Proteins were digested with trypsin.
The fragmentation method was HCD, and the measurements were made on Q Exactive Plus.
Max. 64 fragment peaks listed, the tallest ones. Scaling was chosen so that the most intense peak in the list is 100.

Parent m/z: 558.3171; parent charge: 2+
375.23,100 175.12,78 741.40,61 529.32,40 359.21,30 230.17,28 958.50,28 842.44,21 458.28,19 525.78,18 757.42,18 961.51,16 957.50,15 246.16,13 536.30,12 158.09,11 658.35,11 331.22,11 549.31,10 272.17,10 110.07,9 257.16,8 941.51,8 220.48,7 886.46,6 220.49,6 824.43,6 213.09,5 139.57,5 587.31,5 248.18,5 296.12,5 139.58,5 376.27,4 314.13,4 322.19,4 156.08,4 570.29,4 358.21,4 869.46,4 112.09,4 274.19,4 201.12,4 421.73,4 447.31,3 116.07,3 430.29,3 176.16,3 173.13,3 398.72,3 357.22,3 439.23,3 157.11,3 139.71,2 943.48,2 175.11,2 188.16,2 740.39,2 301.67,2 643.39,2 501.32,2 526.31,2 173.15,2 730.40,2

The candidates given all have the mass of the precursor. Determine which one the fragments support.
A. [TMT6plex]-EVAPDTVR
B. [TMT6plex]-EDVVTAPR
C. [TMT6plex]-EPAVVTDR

A
b and y ion matches: 12 for A, 5 for B and 4 for C.

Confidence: 99%
Ion assignments: 175.12 is y(1); 274.19 is y(2); 375.23 is y(3); 587.31 is y(5); 658.35 is y(6); 757.42 is y(7); 359.21 is b(1); 458.28 is b(2); 529.32 is b(3); 741.40 is b(5); 842.44 is b(6); 941.51 is b(7); 157.11 is y(1)-H2O; 158.09 is y(1)-NH3; 257.16 is y(2)-NH3; 357.22 is y(3)-H2O; 358.21 is y(3)-NH3; 570.29 is y(5)-NH3; 740.39 is y(7)-NH3; 824.43 is b(6)-H2O; 331.22 is a(1); 430.29 is a(2); 501.32 is a(3); 549.31 is precursor-H2O^2; 173.13 is int TV-CO; 201.12 is int TV; 213.09 is int PD; 296.12 is int PDT-H2O; 314.13 is int PDT; 112.09 is R-NH3 immonium; 230.17 is tag ion